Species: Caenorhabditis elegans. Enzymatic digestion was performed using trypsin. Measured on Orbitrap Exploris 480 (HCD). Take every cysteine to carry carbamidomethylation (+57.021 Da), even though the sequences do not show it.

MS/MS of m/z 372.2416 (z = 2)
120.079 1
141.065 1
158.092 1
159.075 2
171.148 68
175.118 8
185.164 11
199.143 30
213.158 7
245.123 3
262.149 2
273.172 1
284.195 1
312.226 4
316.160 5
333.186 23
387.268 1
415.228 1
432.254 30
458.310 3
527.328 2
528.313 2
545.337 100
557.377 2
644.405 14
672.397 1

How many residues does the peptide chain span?
It contains 7 residues.

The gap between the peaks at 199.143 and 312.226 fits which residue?
For a gap of 113.083, the match is leucine or isoleucine (L/I), with residue mass 113.084.

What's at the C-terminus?
Residue: arginine (R).

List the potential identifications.
1) VVLVASR [99%]

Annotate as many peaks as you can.
175.12 -> y1; 262.15 -> y2; 333.19 -> y3; 432.25 -> y4; 545.34 -> y5; 273.17 -> y5++; 644.41 -> y6; 199.14 -> b2; 312.23 -> b3; 158.09 -> y1-NH3; 245.12 -> y2-NH3; 316.16 -> y3-NH3; 415.23 -> y4-NH3; 527.33 -> y5-H2O; 528.31 -> y5-NH3; 171.15 -> a2; 141.07 -> AS-H2O internal; 159.08 -> AS internal; 185.16 -> VL-CO internal; 213.16 -> VL internal; 284.20 -> LVA internal

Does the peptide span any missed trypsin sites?
None present.